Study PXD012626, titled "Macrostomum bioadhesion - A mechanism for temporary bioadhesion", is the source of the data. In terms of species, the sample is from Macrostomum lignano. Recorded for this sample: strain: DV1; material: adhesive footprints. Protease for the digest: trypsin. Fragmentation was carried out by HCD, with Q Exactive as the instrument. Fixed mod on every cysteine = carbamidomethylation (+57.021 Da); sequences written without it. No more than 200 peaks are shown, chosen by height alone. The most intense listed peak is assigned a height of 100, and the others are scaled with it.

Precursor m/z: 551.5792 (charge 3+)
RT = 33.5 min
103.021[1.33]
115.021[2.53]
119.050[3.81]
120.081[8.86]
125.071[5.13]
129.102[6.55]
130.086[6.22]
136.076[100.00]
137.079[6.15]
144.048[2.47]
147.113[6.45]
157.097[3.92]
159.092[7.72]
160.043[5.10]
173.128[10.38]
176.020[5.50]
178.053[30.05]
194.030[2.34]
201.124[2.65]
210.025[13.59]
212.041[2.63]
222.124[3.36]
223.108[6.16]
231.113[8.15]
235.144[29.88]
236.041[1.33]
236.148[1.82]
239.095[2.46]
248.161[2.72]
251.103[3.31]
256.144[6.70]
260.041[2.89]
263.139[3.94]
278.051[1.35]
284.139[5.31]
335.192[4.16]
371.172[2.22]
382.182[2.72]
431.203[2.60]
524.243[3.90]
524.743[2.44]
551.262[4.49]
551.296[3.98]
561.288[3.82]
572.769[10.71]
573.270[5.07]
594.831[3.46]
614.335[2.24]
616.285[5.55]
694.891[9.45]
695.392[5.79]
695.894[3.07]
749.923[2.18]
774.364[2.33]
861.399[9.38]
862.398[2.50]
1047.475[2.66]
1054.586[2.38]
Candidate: (-17.03)-QFYSPWSCSSHRK
Confidence in the match: 0.99
PTMs: cyclisation to pyroglutamate on the N-terminus
Elemental formula: C74H101N21O21S
Calculated mass: 1651.7202 Da
Mass error: -2.7 ppm
Intensity explained: 54%
Cleavages seen: 7 of 12
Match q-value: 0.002
Observed mass: 1651.716 Da
Stretches of unproven order: Q1-Y3, S9-R12
Assignments:
120.081  imm. F
129.102  y1-H2O
130.086  y1-NH3
136.076  imm. Y
137.079  imm. Y M+1
147.113  y1
159.092  imm. W
223.108  int(YS-CO)
231.113  a2
251.103  int(YS)
256.144  int(PW-CO)
284.139  int(PW)
371.172  int(SPW)
431.203  y7²⁺
524.243  y8²⁺
524.743  y8²⁺ M+1
572.769  y9²⁺
573.270  y9²⁺ M+1
614.335  y5
616.285  y10²⁺
774.364  y6
861.399  y7
862.398  y7 M+1
1047.475  y8